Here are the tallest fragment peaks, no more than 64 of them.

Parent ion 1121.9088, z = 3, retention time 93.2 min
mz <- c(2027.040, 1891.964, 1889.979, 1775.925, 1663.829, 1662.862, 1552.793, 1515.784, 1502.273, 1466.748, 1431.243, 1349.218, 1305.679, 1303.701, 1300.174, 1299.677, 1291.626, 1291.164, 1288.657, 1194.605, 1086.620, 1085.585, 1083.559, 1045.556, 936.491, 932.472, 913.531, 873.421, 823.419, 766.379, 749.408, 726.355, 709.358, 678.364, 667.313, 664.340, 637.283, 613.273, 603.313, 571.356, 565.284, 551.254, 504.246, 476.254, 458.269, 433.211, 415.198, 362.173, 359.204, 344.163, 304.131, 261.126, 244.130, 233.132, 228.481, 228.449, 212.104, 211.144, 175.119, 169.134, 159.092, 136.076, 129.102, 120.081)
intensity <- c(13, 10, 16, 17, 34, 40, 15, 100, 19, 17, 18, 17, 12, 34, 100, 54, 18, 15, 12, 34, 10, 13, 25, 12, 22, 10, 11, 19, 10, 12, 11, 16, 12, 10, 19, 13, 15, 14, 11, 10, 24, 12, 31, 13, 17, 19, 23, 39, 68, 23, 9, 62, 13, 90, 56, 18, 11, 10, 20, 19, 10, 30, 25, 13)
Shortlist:
1. M(+15.99)ITAAYVPLPTYHNLFPDSMTATQLLVPSR (0.99)
Molecular formula: C153H239N37O44S2 | Calculated mass: 3362.7043 Da | Precursor error: +0.1 ppm | Cleavages seen: 17 of 29 | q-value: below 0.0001 | Protein match: RNA-binding protein 39 (RBM39, Q14498) | Observed mass: 3362.705 Da | Order not fixed by the main ion series: M1-I2, P8-L9, P10-Y12, P17-D18, S19-L25, P28-S29
Matched peaks: 175.119 -> y1, 359.204 -> y3, 458.269 -> y4, 571.356 -> y5, 1303.701 -> y12, 1515.784 -> y14, 1662.862 -> y15, 1775.925 -> y16, 1889.979 -> y17, 2027.040 -> y18, 1194.605 -> y21 2+, 1299.677 -> y23 2+, 1349.218 -> y24 2+, 261.126 -> b2, 362.173 -> b3, 433.211 -> b4, 504.246 -> b5, 667.313 -> b6, 766.379 -> b7, 823.419 -> y15-NH3 2+, 936.491 -> y17-H2O 2+, 1291.164 -> y23-NH3 2+, 344.163 -> b3-H2O, 415.198 -> b4-H2O, 603.313 -> b6-CH4SO, 233.132 -> a2, 476.254 -> a5, 211.144 -> PL internal, 244.130 -> TAA internal, 304.131 -> MTA internal, 613.273 -> PTYHN internal, 726.355 -> PTYHNL internal, 120.081 -> imm. F, 136.076 -> imm. Y, 1300.174 -> y23 2+ isotope

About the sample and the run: Source organism: Homo sapiens. Experimental condition: strain: HEK-293T; material: nuclear extract; extract: mNeonGreen-Trap immunoprecipitation. The digestion used trypsin. Spectra from Orbitrap Exploris 480, fragmentation method HCD.